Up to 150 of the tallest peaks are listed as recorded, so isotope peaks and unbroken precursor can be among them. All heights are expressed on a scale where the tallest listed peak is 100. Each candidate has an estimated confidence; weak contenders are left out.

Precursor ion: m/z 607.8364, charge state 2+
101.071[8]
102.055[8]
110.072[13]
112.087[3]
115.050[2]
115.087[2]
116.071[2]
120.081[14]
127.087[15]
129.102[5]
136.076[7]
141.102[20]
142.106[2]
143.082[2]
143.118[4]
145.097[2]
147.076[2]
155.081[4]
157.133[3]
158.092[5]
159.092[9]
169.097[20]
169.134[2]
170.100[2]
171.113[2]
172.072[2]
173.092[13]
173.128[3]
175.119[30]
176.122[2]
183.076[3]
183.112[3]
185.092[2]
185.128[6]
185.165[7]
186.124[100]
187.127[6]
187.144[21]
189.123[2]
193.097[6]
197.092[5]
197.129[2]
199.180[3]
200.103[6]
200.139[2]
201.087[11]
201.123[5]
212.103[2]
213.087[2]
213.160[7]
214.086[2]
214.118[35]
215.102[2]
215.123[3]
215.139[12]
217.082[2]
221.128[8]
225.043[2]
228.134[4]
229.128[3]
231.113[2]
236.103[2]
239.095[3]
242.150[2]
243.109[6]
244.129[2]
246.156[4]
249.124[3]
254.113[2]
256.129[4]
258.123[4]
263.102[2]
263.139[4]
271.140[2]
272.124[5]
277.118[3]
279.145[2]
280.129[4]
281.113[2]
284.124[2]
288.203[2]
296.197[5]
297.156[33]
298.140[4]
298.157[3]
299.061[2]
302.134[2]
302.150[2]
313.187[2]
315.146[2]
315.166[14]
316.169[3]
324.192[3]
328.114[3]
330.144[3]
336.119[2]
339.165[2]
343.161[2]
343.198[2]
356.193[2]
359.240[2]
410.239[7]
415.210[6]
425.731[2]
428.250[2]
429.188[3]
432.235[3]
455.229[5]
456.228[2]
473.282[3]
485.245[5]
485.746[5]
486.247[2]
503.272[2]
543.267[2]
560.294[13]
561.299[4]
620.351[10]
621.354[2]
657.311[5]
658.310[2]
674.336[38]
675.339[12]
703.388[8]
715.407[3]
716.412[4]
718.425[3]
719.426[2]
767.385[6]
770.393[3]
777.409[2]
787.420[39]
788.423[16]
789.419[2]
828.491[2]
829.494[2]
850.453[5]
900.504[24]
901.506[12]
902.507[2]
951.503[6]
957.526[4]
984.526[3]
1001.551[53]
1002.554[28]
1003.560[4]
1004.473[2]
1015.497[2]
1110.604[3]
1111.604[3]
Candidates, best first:
  NVTLINGAWAR, probability 99%
PTMs: none
Elemental formula: C54H87N17O15
Theoretical neutral mass: 1213.6568 Da
Error: +1.2 ppm
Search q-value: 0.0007
Peptide ends: one end was not made by the enzyme
Labelled peaks: y1 = 175.119 | y2 = 246.156 | y3 = 432.235 | y4 = 503.272 | y5 = 560.294 | y6 = 674.336 | y7 = 787.420 | y8 = 900.504 | y9 = 1001.551 | b2 = 214.118 | b3 = 315.166 | b4 = 428.250 | y1-NH3 = 158.092 | y2-NH3 = 229.128 | y3-NH3 = 415.210 | y5-NH3 = 543.267 | y6-NH3 = 657.311 | y7-NH3 = 770.393 | y9-NH3 = 984.526 | b2-NH3 = 197.092 | b3-H2O = 297.156 | b3-NH3 = 298.140 | b4-H2O = 410.239 | b9-H2O = 951.503 | a2 = 186.124 | int(NG) = 172.072 | int(VT-CO) = 173.128 | int(VT-H2O) = 183.112 | int(TL-CO) = 187.144 | int(TL-H2O) = 197.129 | int(IN-CO) = 200.139 | int(VT) = 201.123 | int(TL) = 215.139 | int(IN) = 228.134 | int(NGA) = 243.109 | int(AW) = 258.123 | int(GAW) = 315.146 | int(INGA) = 356.193 | int(NGAW) = 429.188 | immonium R-NH3 = 112.087 | immonium W = 159.092 | y1 iso1 = 176.122 | a2 iso1 = 187.127 | b2 iso1 = 215.123 | b3-H2O iso1 = 298.157 | b3 iso1 = 316.169 | y5 iso1 = 561.299 | y6-NH3 iso1 = 658.310 | y6 iso1 = 675.339 | y7 iso1 = 788.423 | y8 iso1 = 901.506 | y8 iso2 = 902.507 | y9 iso1 = 1002.554 | y9 iso2 = 1003.560

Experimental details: The sample under study is from Synechococcus elongatus PCC 7942 = FACHB-805. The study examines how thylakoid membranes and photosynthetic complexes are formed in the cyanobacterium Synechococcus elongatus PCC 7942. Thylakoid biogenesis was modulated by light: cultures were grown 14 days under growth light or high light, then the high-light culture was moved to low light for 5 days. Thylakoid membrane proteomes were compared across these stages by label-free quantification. Sample details: strain: PCC 7942; material: isolated thylakoid membranes; genotype: wild type; medium: BG11; treatment: growth light (40 µmol photons m-2 s-1); time: 14 days. Protease for the digest: trypsin. Tandem mass spectra were obtained on Q Exactive.